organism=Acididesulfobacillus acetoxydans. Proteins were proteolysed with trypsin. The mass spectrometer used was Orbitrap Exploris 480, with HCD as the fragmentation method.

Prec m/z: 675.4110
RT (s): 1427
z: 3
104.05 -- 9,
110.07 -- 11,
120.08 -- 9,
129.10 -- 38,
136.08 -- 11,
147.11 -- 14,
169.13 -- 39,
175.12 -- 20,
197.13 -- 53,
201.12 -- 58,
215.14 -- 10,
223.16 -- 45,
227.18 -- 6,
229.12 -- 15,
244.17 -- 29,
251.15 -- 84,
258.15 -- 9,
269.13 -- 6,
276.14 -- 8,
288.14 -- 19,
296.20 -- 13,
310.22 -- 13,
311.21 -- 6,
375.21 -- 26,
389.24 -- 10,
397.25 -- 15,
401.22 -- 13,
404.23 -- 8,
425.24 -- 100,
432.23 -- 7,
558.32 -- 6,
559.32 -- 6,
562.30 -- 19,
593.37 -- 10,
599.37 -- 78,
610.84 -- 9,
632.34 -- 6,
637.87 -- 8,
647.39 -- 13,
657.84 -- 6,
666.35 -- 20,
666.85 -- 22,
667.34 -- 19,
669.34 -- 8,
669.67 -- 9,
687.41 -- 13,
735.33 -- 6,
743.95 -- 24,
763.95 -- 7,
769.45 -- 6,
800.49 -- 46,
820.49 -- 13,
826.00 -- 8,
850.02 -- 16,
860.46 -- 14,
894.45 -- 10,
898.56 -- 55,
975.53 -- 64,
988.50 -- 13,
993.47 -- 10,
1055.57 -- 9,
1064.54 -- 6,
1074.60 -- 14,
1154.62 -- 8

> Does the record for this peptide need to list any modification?
Modifications to report: none.

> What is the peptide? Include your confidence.
DIPVLLVSAKKEEVDKIK
P(correct): 99%

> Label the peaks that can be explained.
147.11 (y1 +K); 637.87 (y11^2+); 687.41 (y12^2+ +V); 743.95 (y13^2+ +L); 800.49 (y14^2+ +L); 850.02 (y15^2+ +V); 898.56 (y16^2+ +P); 599.37 (y16^3+); 229.12 (b2 +DI); 425.24 (b4 +PV); 647.39 (b12^2+); 129.10 (y1-H2O); 201.12 (a2); 397.25 (a4); 258.15 (VSA internal); 310.22 (IPV internal)